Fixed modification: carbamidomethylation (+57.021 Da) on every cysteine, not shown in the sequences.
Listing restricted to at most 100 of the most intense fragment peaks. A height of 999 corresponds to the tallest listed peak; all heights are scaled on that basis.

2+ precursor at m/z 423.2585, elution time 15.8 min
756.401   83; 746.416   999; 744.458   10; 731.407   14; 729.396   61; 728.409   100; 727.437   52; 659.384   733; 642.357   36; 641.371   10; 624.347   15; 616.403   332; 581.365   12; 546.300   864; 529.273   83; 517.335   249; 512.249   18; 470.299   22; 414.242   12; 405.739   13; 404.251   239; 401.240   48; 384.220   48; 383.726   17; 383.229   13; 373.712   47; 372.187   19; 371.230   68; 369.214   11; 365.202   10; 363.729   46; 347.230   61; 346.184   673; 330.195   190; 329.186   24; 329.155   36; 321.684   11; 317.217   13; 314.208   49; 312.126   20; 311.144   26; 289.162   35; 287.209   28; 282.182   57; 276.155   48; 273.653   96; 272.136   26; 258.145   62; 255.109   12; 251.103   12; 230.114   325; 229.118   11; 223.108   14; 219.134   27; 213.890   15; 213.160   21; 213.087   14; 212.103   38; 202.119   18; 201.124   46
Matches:
1. TQVLGK(+72.02)K, 60%
2. TQVLGKK(+72.02), 15%
Fragment matches, taking the likeliest candidate: y5+ 616.403; b2+ 230.114; y4+ 517.335; y3+ 404.251; LGK(+72.02) internal 371.230; y2+ 347.230; y6-NH3+ 727.437; b2-H2O+ 212.103; b3+ 329.186; VLGK(+72.02) internal 470.299; a2+ 202.119; b2-NH3+ 213.087; y6+ 744.458

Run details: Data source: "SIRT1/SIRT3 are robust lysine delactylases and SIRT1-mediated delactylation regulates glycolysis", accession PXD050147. The sample originates from Homo sapiens. The peptides result from digestion with trypsin. The measurements used Q Exactive HF as the mass spectrometer and HCD for fragmentation.